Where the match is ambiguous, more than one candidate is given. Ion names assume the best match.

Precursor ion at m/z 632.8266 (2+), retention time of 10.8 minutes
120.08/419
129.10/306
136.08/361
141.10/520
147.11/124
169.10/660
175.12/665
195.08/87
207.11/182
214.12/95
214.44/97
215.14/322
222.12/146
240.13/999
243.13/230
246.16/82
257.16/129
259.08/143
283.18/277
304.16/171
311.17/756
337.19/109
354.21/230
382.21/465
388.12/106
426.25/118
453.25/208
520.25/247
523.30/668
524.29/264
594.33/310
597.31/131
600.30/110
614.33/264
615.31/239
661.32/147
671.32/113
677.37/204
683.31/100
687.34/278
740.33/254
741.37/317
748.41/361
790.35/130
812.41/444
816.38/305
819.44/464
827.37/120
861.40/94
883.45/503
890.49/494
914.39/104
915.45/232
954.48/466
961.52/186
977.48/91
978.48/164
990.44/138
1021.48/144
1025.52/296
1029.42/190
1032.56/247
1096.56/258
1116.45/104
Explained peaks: 175.12 -> y1 +R | 426.25 -> y4 +PGP | 523.30 -> y5 +P | 594.33 -> y6 +A | 741.37 -> y7 +M[+15.9949] | 812.41 -> y8 +A | 883.45 -> y9 +A | 954.48 -> y10 +A | 1025.52 -> y11 +A | 1096.56 -> y12 +A | 597.31 -> y13²⁺ +P | 169.10 -> b2 +AP | 240.13 -> b3 +A | 311.17 -> b4 +A | 382.21 -> b5 +A | 453.25 -> b6 +A | 671.32 -> b8 +AM[+15.9949] | 677.37 -> y7-CH4SO | 748.41 -> y8-CH4SO | 819.44 -> y9-CH4SO | 890.49 -> y10-CH4SO | 961.52 -> y11-CH4SO | 1032.56 -> y12-CH4SO | 222.12 -> b3-H2O | 141.10 -> a2 | 283.18 -> a4 | 354.21 -> a5 | 214.12 -> internal-AAA
Candidate: APAAAAAM[+15.9949]APPGPR
Assignment confidence: 0.99
PTMs: oxidation on M8 | Cleavages seen: 11 of 13 | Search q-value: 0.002 | From protein: Dihydrolipoyllysine-residue acetyltransferase component of pyruvate dehydrogenase complex, mitochondrial (Dlat, Q8BMF4) | Residues: 393-406 | Species: Mus musculus | Neutral mass: 1263.639 Da | Residues the ladder does not order: P11-P13

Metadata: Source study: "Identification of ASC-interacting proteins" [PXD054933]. Origin (species): Mus musculus. Recorded for this sample: material: bone marrow-derived macrophages; genotype: Asc knockout; treatment: LPS plus ATP; dose: LPS 500 ng/mL, ATP 5 mM; extract: anti-ASC immunoprecipitation. The protein sample was treated with trypsin for digestion. Spectra were recorded on Q Exactive HF using HCD fragmentation.